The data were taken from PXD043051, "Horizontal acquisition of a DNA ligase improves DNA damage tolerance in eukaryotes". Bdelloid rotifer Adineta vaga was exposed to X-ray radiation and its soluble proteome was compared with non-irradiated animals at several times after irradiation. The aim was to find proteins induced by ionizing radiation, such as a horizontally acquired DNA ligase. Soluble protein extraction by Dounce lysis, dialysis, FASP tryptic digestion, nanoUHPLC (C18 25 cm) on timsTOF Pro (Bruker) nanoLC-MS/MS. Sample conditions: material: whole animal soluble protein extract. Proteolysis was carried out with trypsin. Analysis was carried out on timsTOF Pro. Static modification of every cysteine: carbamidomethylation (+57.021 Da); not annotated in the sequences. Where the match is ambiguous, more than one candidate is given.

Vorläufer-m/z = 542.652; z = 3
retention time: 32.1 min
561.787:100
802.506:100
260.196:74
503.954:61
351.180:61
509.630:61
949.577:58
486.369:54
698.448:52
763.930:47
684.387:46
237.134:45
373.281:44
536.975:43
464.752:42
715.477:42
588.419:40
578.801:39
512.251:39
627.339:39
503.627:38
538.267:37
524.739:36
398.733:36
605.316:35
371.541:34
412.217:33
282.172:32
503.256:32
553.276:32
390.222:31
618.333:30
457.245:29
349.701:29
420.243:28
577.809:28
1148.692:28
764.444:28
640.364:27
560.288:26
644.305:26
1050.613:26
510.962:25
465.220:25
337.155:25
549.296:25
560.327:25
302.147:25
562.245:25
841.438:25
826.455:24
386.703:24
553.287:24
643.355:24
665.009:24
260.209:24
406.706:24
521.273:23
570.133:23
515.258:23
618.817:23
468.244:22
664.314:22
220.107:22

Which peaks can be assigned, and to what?
260.196 -> y2 +LK; 373.281 -> y3 +L; 486.369 -> y4 +I; 715.477 -> y6 +QT; 802.506 -> y7 +S; 949.577 -> y8 +F; 1050.613 -> y9 +T; 763.930 -> y13^2; 509.630 -> y13^3; 237.134 -> b2 +VH; 351.180 -> b3 +N; 627.339 -> b11^2; 698.448 -> y6-NH3; 561.787 -> b10-H2O^2; 618.333 -> b11-H2O^2; 618.817 -> b11-NH3^2; 536.975 -> precursor-NH3^3

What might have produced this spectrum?
- VHNKPTFSQTILLK, near certain